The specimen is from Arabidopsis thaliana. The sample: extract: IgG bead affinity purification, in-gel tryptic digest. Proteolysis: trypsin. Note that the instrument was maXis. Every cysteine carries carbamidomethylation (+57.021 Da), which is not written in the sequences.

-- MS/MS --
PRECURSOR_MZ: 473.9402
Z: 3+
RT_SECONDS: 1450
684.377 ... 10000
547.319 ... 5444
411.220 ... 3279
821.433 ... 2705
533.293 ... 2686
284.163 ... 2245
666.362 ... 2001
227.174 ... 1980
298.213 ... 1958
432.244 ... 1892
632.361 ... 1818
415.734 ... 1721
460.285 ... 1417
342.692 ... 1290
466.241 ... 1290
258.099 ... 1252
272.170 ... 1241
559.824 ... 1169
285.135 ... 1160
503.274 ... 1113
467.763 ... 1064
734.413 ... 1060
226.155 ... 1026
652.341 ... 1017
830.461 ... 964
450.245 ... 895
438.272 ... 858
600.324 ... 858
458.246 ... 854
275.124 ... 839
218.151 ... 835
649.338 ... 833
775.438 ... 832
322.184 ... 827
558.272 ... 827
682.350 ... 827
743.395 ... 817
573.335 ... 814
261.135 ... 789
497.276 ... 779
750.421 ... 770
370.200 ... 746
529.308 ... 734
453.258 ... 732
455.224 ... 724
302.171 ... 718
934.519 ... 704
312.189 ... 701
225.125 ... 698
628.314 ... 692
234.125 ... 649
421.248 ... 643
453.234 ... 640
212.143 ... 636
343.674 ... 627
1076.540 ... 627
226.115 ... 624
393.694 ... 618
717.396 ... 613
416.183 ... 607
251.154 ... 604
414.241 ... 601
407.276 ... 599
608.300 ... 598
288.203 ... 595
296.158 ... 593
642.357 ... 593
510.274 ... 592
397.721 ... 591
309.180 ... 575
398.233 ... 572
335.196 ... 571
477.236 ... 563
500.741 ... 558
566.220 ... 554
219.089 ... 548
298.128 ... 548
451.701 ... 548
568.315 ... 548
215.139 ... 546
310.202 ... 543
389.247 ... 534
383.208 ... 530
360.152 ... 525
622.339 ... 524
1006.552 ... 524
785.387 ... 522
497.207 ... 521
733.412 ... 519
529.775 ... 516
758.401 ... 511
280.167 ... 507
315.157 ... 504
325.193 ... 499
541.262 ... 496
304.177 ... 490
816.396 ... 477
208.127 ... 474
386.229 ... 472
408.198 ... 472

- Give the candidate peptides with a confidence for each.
  STLLALHHSATLR 99%

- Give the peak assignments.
  284.16 -> b3-H2O; 288.20 -> y2; 298.21 -> int(LLA); 302.17 -> b3; 322.18 -> int(ALH); 342.69 -> y6(2+); 389.25 -> y3; 411.22 -> y7(2+); 460.29 -> y4; 467.76 -> y8(2+); 529.31 -> y5-H2O; 547.32 -> y5; 559.82 -> y10(2+); 666.36 -> y6-H2O; 684.38 -> y6; 821.43 -> y7; 934.52 -> y8

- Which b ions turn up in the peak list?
  b3.